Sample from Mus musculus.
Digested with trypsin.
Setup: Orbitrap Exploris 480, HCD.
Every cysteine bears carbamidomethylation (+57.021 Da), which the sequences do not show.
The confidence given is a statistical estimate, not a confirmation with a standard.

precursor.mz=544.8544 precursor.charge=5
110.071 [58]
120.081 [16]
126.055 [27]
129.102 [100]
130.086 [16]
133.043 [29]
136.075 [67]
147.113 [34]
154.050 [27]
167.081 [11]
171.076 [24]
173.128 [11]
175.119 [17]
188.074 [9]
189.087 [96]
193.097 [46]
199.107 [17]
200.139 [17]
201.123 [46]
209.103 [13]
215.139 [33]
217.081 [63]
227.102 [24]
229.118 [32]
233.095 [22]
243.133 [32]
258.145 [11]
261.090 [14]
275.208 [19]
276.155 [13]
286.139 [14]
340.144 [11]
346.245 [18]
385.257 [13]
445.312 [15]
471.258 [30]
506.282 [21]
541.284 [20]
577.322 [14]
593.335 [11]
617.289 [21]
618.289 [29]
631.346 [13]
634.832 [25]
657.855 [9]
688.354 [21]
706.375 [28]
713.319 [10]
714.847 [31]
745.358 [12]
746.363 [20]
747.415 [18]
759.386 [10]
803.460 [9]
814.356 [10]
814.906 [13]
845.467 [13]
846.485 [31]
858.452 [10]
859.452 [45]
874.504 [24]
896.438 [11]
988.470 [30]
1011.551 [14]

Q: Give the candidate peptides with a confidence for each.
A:
1. SEMEMAHLYSLCDAAHAQTEVAKK 99%

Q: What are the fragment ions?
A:
110.071  Imm-H
129.102  y1-H2O
130.086  y1-NH3
133.043  Imm-C(cam)
136.075  Imm-Y
147.113  y1
189.087  a2
217.081  b2
275.208  y2
340.144  int. MAH
346.245  y3
445.312  y4
506.282  y9 2+
577.322  y11 2+
634.832  y12 2+
714.847  y13 2+
803.460  y7
814.906  y15 2+
874.504  y8
896.438  y16 2+
1011.551  y9
Likely co-fragmented peptide: LGDVYVNDAFGTAHR (3+), giving y1 175.119, b3 286.139, y5 541.284, y6 688.354, y7 759.386